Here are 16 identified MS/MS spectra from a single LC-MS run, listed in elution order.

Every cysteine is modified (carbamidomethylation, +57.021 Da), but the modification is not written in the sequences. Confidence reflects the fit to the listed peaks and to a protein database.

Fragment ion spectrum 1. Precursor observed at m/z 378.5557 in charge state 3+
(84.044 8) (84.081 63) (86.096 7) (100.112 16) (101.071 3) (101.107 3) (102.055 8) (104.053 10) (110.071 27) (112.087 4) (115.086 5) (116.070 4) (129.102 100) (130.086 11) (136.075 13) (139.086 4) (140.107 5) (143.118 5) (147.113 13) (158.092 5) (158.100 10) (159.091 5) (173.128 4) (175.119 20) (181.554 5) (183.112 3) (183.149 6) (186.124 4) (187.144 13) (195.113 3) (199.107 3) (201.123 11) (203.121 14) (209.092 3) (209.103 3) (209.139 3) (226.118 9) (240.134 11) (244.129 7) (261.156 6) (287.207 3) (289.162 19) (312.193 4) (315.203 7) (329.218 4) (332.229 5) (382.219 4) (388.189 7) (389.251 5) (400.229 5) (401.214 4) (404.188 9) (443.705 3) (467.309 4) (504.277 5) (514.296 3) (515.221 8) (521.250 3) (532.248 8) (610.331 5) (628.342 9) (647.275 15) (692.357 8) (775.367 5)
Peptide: KVTLSTDKNK
Reliability: fairly confident
Competing matches: nothing close
Mass error: +0.1 ppm
Share of listed intensity explained: 39%
Measured neutral mass: 1132.645 Da
Interpreted peaks: {"129.102": "y1-H2O", "84.081": "imm K-NH3", "147.113": "y1", "130.086": "y1-NH3", "692.357": "y6", "244.129": "y2-NH3", "86.096": "imm L/I", "261.156": "y2", "389.251": "y3", "504.277": "y4", "312.193": "b3-NH3", "329.218": "b3", "101.107": "a1"}

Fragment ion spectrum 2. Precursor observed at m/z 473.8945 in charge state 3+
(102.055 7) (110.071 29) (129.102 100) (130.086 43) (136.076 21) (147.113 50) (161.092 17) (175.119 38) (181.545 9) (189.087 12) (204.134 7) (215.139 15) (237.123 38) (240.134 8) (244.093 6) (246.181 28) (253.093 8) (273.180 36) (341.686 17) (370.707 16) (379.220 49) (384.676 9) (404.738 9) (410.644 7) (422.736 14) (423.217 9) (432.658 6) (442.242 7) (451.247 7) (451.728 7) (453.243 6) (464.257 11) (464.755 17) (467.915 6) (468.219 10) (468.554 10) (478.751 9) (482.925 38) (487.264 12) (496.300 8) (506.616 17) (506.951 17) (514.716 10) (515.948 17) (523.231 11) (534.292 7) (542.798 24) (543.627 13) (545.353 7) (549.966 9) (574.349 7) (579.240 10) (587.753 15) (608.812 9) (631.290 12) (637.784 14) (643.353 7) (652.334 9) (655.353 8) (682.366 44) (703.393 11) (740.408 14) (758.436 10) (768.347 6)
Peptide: KQCVDHYNEVK
Reliability: confident
Competing matches: nothing close
Mass error: +0.3 ppm
Share of listed intensity explained: 38%
Measured neutral mass: 1418.662 Da
Interpreted peaks: {"129.102": "y1-H2O", "147.113": "y1", "130.086": "y1-NH3", "110.071": "imm H", "246.181": "y2", "136.076": "imm Y", "587.753": "b9^2", "637.784": "y10-NH3^2", "631.290": "b5", "523.231": "b8^2", "468.554": "precursor-NH3^3 M+1", "468.219": "precursor-NH3^3", "579.240": "b9-NH3^2", "514.716": "b8-NH3^2", "384.676": "b6^2", "652.334": "y5", "240.134": "b2-NH3", "102.055": "imm E", "768.347": "b6"}

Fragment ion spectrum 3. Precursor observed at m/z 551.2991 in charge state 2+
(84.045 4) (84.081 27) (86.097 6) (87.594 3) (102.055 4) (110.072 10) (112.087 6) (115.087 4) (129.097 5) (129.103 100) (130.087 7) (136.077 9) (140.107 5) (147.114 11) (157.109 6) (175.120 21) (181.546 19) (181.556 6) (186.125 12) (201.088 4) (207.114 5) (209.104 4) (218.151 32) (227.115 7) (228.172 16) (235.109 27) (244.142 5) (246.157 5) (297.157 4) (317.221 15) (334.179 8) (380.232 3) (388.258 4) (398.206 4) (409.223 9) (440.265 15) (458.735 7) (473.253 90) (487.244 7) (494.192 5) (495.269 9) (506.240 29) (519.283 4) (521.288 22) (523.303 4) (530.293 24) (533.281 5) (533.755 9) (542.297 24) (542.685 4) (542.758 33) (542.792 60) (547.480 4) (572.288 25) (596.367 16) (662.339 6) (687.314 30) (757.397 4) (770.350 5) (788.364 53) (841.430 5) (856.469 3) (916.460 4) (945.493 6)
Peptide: SRFDRPPAR
Reliability: confident
Competing matches: nothing close
Mass error: -0.3 ppm
Share of listed intensity explained: 22%
Measured neutral mass: 1100.584 Da
Interpreted peaks: {"542.792": "precursor-NH3^2", "506.240": "b4", "542.297": "precursor-H2O^2", "175.120": "y1", "596.367": "y5", "440.265": "y4", "227.115": "b2-NH3", "112.087": "imm R-NH3", "662.339": "b5", "157.109": "y1-H2O", "246.157": "y2", "841.430": "y7-NH3", "244.142": "b2"}
Probably co-isolated: EGKTDYYAR (2+), giving y3 409.223, y4 572.288, y5 687.314, y6 788.364, y7 916.460

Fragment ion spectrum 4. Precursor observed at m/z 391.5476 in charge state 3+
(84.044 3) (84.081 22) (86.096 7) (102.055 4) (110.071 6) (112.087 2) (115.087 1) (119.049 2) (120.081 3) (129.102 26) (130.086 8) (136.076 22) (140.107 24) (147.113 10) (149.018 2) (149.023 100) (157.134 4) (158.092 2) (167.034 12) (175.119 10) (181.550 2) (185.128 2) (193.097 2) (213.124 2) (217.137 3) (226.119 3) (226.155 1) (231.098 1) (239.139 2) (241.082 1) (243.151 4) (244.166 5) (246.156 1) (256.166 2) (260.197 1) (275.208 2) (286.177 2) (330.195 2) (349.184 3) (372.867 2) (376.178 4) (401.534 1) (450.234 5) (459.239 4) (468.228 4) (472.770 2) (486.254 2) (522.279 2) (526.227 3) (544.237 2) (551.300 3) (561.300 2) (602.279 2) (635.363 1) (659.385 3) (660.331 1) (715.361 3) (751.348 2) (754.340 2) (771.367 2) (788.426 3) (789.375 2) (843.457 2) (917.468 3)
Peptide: AIAKAVEDEAR
Reliability: fairly confident
Competing matches: nothing close
Mass error: +1.1 ppm
Share of listed intensity explained: 20%
Measured neutral mass: 1171.621 Da
Interpreted peaks: {"84.081": "imm K-NH3", "175.119": "y1", "86.096": "imm L/I", "450.234": "y8-H2O^2", "459.239": "y8^2", "157.134": "a2", "102.055": "imm E", "917.468": "y8", "84.044": "imm E-H2O", "551.300": "y10^2", "771.367": "y7-H2O", "185.128": "b2", "112.087": "imm R-NH3", "256.166": "b3", "789.375": "y7", "158.092": "y1-NH3", "246.156": "y2"}

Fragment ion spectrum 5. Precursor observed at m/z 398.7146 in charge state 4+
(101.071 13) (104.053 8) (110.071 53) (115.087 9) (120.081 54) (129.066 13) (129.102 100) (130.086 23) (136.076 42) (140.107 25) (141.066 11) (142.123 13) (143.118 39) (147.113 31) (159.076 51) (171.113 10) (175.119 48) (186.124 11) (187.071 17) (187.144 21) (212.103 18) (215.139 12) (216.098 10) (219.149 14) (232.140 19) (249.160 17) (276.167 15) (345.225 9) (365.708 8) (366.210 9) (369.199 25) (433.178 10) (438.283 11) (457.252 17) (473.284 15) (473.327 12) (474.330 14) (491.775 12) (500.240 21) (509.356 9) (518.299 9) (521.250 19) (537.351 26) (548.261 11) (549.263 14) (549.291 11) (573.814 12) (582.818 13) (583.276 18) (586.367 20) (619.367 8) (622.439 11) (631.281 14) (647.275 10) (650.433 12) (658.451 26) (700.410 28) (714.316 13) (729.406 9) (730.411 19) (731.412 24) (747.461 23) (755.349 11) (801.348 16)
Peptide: DAAGLECKPRPLHK
Reliability: fairly confident
Competing matches: nothing close
Mass error: -0.5 ppm
Share of listed intensity explained: 28%
Measured neutral mass: 1590.829 Da
Interpreted peaks: {"129.102": "y1-H2O", "110.071": "imm H", "159.076": "a2", "147.113": "y1", "130.086": "y1-NH3", "747.461": "y6", "187.071": "b2", "582.818": "y9^2", "573.814": "y9-H2O^2", "438.283": "y7^2", "518.299": "y8^2"}

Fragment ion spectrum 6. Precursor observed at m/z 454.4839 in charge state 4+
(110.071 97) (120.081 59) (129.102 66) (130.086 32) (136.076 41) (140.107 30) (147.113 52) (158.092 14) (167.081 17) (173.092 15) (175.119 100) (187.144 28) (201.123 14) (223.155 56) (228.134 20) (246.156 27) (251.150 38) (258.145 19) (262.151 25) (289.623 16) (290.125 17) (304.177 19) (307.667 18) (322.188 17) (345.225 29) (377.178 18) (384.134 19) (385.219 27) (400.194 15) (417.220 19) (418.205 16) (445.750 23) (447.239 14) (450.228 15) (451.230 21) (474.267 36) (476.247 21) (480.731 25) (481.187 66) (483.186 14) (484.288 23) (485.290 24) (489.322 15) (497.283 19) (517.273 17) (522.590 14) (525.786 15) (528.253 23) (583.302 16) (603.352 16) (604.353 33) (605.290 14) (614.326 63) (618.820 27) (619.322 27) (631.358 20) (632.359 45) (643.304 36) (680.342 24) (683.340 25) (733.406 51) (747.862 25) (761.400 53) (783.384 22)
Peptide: RNEQLTLHDERFEK
Reliability: fairly confident
Competing matches: nothing close
Mass error: -0.3 ppm
Share of listed intensity explained: 22%
Measured neutral mass: 1813.906 Da
Interpreted peaks: {"110.071": "imm H", "129.102": "y1-H2O", "120.081": "imm F", "147.113": "y1", "130.086": "y1-NH3", "480.731": "y7^2", "528.253": "b4", "258.145": "y2-H2O", "400.194": "b3", "450.228": "precursor-NH3^4"}
Probably co-isolated: HIAEEADRKYEEVAR (4+), giving y1 175.119, y2 246.156, b2 251.150, b3 322.188, y3 345.225, b4 451.230, y4 474.267

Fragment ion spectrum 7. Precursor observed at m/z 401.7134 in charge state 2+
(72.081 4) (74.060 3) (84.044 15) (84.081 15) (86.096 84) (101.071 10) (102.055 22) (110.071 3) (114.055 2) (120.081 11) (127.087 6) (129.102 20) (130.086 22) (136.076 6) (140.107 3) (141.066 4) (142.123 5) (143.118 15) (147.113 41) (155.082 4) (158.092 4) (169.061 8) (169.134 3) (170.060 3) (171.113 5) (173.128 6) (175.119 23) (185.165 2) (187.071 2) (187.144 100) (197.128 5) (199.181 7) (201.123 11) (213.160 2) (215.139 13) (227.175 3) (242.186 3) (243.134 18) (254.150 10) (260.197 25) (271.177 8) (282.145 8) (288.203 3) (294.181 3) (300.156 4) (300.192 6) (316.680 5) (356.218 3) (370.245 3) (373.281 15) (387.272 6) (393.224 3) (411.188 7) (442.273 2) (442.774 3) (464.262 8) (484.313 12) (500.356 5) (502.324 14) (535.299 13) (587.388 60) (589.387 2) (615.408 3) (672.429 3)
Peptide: [Acetyl]-AGPAAAFR
Reliability: fairly confident
Competing matches: nothing close
Mass error: -1.4 ppm
Share of listed intensity explained: 9%
Measured neutral mass: 801.412 Da
Interpreted peaks: {"175.119": "y1", "535.299": "y5", "120.081": "imm F", "464.262": "y4", "316.680": "y6^2", "158.092": "y1-NH3", "393.224": "y3", "114.055": "b1"}

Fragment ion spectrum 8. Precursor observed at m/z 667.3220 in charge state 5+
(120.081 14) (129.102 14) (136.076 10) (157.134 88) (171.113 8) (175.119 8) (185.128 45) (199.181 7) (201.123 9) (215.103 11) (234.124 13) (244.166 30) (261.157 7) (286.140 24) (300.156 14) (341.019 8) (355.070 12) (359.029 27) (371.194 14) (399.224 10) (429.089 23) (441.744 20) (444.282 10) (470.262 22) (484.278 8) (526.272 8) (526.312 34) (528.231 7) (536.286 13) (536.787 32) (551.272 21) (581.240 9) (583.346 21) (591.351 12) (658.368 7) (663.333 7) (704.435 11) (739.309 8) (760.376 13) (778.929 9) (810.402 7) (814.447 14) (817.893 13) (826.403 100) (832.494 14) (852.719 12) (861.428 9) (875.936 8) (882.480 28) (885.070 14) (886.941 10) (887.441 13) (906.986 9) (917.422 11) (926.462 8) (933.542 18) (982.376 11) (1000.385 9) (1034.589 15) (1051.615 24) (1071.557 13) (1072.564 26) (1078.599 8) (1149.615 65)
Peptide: AIVDALPPPCESACTVPTDVDKWFHHQKN
Reliability: fairly confident
Competing matches: nothing close
Mass error: -0.5 ppm
Share of listed intensity explained: 42%
Measured neutral mass: 3331.574 Da
Interpreted peaks: {"826.403": "y13^2", "157.134": "a2", "185.128": "b2", "286.140": "int. VDA", "470.262": "b5", "583.346": "b6", "551.272": "y13^3", "300.156": "int. DAL", "120.081": "imm F", "885.070": "y22^3", "817.893": "y13-NH3^2", "852.719": "y21^3", "917.422": "y23^3", "399.224": "b4", "581.240": "int. PPPCE", "926.462": "y15^2", "526.272": "y4", "875.936": "y14^2", "810.402": "y6", "261.157": "y2", "528.231": "int. PTDVD", "663.333": "y5"}

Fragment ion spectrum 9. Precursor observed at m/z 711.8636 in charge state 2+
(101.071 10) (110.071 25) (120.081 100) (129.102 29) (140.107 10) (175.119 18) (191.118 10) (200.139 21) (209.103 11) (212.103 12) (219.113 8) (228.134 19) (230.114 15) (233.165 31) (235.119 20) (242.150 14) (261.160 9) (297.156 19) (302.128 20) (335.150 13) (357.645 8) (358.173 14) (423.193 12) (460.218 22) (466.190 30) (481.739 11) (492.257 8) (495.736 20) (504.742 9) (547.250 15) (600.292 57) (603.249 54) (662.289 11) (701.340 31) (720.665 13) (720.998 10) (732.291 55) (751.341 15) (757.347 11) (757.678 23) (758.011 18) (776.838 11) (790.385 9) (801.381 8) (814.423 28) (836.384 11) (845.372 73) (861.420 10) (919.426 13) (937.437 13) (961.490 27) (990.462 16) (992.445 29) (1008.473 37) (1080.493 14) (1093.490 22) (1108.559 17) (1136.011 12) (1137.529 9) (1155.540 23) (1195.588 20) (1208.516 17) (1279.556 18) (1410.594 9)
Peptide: NLSFFLTPPCAR
Reliability: confident
Competing matches: nothing close
Mass error: +0.1 ppm
Share of listed intensity explained: 27%
Measured neutral mass: 1421.713 Da
Interpreted peaks: {"120.081": "imm F", "600.292": "y5", "701.340": "y6", "814.423": "y7", "961.490": "y8", "200.139": "a2", "1195.588": "y10", "228.134": "b2", "297.156": "b3-H2O", "175.119": "y1", "1108.559": "y9"}

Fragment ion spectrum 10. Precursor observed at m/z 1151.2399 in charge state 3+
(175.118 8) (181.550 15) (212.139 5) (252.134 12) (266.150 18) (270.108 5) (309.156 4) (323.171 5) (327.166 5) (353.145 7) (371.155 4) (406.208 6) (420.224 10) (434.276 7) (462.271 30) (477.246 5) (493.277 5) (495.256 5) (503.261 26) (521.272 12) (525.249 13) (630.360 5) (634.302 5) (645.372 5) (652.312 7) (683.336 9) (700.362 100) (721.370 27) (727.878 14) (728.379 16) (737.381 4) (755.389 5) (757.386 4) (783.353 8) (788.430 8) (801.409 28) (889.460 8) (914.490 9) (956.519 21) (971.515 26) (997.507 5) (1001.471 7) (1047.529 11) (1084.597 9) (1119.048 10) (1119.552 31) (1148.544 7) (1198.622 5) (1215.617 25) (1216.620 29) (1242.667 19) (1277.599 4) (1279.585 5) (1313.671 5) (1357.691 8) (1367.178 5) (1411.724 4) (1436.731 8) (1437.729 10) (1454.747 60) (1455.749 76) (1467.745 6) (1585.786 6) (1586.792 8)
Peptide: GAMPPAPVPAGTPAPPGPATMMPDGTLGLTPPTTER
Reliability: fairly confident
Competing matches: nothing close
Mass error: -0.2 ppm
Share of listed intensity explained: 73%
Measured neutral mass: 3450.698 Da
Interpreted peaks: {"700.362": "y6", "1455.749": "y14 M+1", "1454.747": "y14", "462.271": "int. PPAPV", "1216.620": "b14 M+1", "801.409": "y7", "721.370": "b8", "971.515": "y9", "1215.617": "b14", "1242.667": "y12", "266.150": "int. PPA", "728.379": "y14^2 M+1", "727.878": "y14^2", "525.249": "b6", "252.134": "int. PPG", "521.272": "int. PPGPAT", "1047.529": "b12", "1437.729": "y14-NH3", "1119.048": "y22^2", "420.224": "int. PAPPG", "1084.597": "y10", "914.490": "y8", "683.336": "y6-NH3", "1586.792": "y15 M+1", "1357.691": "y13", "175.118": "y1", "889.460": "b10", "1436.731": "y14-H2O", "1585.786": "y15", "495.256": "int. PAGTPA", "270.108": "int. PDG", "327.166": "int. PAGT", "323.171": "int. APPG", "371.155": "int. PDGT"}

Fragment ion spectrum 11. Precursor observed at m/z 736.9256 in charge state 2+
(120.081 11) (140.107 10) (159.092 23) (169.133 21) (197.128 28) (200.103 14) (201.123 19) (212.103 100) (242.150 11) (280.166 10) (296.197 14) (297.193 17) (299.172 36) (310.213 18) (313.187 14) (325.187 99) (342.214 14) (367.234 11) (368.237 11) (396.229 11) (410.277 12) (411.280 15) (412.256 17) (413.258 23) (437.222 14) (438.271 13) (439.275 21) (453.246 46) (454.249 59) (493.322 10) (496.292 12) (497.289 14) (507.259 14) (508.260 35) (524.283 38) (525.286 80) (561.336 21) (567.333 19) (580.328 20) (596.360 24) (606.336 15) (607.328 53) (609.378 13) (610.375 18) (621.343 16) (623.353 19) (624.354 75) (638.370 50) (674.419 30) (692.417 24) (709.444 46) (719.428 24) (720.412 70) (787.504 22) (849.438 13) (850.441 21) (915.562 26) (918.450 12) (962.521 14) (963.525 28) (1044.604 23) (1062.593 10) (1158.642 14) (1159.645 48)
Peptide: LSLDDRVLSSLVR
Reliability: fairly confident
Competing matches: nothing close
Mass error: +0.5 ppm
Share of listed intensity explained: 9%
Measured neutral mass: 1471.837 Da
Interpreted peaks: {"1159.645": "y10", "674.419": "y6", "561.336": "y5", "580.328": "y10^2", "201.123": "b2", "296.197": "b3-H2O"}

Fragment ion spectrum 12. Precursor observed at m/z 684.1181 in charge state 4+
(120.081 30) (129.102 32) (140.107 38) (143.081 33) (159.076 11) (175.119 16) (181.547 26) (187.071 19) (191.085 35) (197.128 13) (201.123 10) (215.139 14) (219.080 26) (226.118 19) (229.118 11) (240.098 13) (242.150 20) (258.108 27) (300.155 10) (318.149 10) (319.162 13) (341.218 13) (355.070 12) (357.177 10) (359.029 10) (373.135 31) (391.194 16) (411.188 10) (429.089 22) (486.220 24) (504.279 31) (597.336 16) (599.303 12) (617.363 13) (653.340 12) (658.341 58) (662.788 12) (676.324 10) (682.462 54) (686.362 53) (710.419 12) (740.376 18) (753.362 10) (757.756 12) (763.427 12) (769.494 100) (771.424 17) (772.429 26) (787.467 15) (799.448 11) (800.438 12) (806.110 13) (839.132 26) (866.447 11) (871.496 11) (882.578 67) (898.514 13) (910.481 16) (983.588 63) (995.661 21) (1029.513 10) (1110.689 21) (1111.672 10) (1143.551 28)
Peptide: SMVEQLDKFLNDTTKPVGLLLSER
Reliability: fairly confident
Competing matches: nothing close
Mass error: +0.5 ppm
Share of listed intensity explained: 22%
Measured neutral mass: 2732.443 Da
Interpreted peaks: {"983.588": "y9", "191.085": "a2", "504.279": "y4", "120.081": "imm F", "839.132": "y22^3", "219.080": "b2", "391.194": "y3", "175.119": "y1", "787.467": "y7", "617.363": "y5", "806.110": "y21^3", "318.149": "b3", "357.177": "int. VEQ"}
Probably co-isolated: DAADLLSPLALLR (2+), giving b2 187.071, b3 258.108, b4 373.135, b5 486.220, b6 599.303, y6 682.462, y7 769.494, y8 882.578, y9 995.661, y10 1110.689

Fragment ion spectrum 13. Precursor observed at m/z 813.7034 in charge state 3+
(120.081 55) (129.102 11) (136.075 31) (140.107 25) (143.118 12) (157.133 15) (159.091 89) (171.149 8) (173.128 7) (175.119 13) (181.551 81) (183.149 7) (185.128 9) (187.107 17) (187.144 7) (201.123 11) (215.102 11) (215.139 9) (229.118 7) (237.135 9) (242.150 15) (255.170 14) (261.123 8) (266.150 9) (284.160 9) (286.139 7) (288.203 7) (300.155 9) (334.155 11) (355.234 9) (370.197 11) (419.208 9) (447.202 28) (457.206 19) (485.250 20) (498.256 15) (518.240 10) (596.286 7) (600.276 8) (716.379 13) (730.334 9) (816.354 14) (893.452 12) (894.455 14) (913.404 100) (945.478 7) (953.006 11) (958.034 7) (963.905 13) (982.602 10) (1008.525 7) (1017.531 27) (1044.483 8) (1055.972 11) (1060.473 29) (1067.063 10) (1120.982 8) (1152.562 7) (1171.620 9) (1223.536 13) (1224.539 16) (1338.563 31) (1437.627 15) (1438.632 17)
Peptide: [Acetyl]-AFWAGGSPSVVDYFPSEDFYR
Reliability: confident
Competing matches: nothing close
Mass error: +1.2 ppm
Share of listed intensity explained: 54%
Measured neutral mass: 2438.088 Da
Interpreted peaks: {"913.404": "y7", "159.091": "imm W", "120.081": "imm F", "1338.563": "y10", "136.075": "imm Y", "1060.473": "y8", "447.202": "b3", "485.250": "y3", "457.206": "y7^2", "1438.632": "y11 M+1", "187.107": "int. SV", "1224.539": "y9 M+1", "1437.627": "y11", "498.256": "int. PSVVD", "175.119": "y1", "1223.536": "y9", "334.155": "int. FW", "215.102": "int. VD", "518.240": "b4", "266.150": "int. PSV-H2O", "419.208": "a3", "284.160": "int. PSV", "600.276": "y4", "261.123": "b2"}

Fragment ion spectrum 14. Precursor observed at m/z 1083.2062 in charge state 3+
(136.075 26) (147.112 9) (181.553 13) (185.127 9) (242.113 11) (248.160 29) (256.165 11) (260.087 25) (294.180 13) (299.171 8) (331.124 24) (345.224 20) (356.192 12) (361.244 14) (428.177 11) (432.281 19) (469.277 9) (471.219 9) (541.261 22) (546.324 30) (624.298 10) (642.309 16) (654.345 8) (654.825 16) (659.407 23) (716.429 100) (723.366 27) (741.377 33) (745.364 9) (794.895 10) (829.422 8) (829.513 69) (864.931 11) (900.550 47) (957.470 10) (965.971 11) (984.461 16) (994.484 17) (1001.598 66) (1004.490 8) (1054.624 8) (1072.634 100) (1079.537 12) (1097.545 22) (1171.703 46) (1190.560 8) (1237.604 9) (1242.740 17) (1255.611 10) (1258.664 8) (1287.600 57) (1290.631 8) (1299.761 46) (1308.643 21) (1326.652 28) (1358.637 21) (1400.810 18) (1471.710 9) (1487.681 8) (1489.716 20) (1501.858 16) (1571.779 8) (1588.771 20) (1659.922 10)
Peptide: ALALGASTVMMGSLLAATTEAPGEYFFSDGIR
Reliability: fairly confident
Competing matches: nothing close
Mass error: +0.8 ppm
Share of listed intensity explained: 14%
Measured neutral mass: 3246.597 Da
Interpreted peaks: {"1287.600": "y11", "136.075": "imm Y", "1358.637": "y12", "345.224": "y3", "1588.771": "y31^2", "256.165": "b3", "185.127": "b2", "1487.681": "y13", "1190.560": "y10", "1004.490": "y8"}
Probably co-isolated: SGDAPLTVNELGTAYVSATTGAVATALGLNALTK (3+), giving y1 147.112, y2 248.160, b3 260.087, b4 331.124, y3 361.244, b5 428.177, y4 432.281, b6 541.261, y5 546.324, b7 642.309, y6 659.407, y7 716.429, b8 741.377, y8 829.513, y9 900.550, b10 984.461, y10 1001.598, y11 1072.634, b11 1097.545, y12 1171.703, y13 1242.740, b13 1255.611, y14 1299.761, b14 1326.652, y15 1400.810, b15 1489.716, y16 1501.858, y18 1659.922

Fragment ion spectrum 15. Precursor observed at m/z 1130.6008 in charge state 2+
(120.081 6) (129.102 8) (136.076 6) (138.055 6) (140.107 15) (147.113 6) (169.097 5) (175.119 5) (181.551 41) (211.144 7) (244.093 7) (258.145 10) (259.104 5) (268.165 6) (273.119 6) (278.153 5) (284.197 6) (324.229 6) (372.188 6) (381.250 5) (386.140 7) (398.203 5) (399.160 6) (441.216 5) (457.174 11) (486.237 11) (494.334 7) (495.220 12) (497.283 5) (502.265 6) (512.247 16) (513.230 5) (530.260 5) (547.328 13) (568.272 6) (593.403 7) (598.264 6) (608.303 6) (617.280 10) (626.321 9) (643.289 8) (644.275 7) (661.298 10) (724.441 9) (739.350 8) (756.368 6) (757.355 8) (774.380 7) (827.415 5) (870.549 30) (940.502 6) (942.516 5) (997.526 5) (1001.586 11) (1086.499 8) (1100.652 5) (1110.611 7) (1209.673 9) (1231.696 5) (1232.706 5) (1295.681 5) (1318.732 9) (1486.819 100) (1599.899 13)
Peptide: MSANSGLLPASMVMPLLGLVMK
Reliability: fairly confident
Competing matches: nothing close
Mass error: +0.3 ppm
Share of listed intensity explained: 55%
Measured neutral mass: 2259.187 Da
Interpreted peaks: {"1486.819": "y14", "870.549": "y8", "547.328": "y5", "1599.899": "y15", "1001.586": "y9", "486.237": "int. PASMV", "258.145": "int. SGL", "617.280": "int. PASMVM", "661.298": "b7", "1318.732": "y12", "757.355": "b8-NH3", "643.289": "b7-H2O", "129.102": "y1-H2O", "494.334": "int. PLLGL", "774.380": "b8", "593.403": "int. PLLGLV", "644.275": "b7-NH3", "324.229": "int. LLP", "147.113": "y1", "284.197": "int. GLL", "372.188": "int. NSGL", "756.368": "b8-H2O", "273.119": "int. SAN", "278.153": "y2", "1232.706": "y11 M+1", "259.104": "int. NSG", "1231.696": "y11", "381.250": "int. GLLP", "1100.652": "y10"}

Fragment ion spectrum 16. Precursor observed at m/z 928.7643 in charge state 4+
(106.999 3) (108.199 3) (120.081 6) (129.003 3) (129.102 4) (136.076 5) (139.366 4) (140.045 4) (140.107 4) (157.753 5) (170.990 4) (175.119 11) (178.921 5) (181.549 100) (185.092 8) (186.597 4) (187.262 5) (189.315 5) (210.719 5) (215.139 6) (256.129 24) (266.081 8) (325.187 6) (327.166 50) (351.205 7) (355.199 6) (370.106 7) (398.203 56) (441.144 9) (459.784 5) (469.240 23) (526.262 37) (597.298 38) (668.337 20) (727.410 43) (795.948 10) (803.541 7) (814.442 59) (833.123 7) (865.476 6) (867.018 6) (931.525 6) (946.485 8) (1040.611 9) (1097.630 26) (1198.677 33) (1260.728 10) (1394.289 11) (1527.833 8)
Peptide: [Acetyl]-AAAAAAGAASGLPGPVAQGLKEALVDTLTGILSPVQEVR
Reliability: fairly confident
Competing matches: nothing close
Mass error: +2.0 ppm
Share of listed intensity explained: 65%
Measured neutral mass: 3711.028 Da
Interpreted peaks: {"814.442": "y7", "398.203": "b5", "327.166": "b4", "727.410": "y6", "597.298": "b8", "526.262": "b7", "1198.677": "y11", "1097.630": "y10", "256.129": "b3", "469.240": "b6", "668.337": "b9", "1394.289": "y27^2", "175.119": "y1", "1040.611": "y9", "185.092": "b2", "1527.833": "y14", "351.205": "int. PGPV", "215.139": "int. TL", "325.187": "int. PVQ", "355.199": "y6-H2O^2"}

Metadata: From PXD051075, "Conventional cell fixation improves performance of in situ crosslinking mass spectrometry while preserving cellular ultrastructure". The study covers Escherichia coli and Homo sapiens. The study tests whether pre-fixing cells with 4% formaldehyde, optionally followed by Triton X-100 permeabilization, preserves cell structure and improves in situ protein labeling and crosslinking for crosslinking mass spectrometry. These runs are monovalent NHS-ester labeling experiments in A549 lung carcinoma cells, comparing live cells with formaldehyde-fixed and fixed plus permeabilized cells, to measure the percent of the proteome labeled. Live, formaldehyde-fixed or fixed+permeabilized A549 cells labeled with 1 mM NHS ester for 30 min, Tris-quenched, formaldehyde reversed by boiling, SP3 cleanup, trypsin digest, C18 ZipTip; nanoLC C18 50 cm, Orbitrap Eclipse DDA stepped HCD. Conditions of this sample: strain: A549; material: cells; treatment: no fixation; dose: 1 mM labeling reagent; time: 30 min labeling; medium: Ham's F-12K with 10% FBS. The digestion used trypsin. Acquisition details: instrument Orbitrap Eclipse, fragmentation HCD.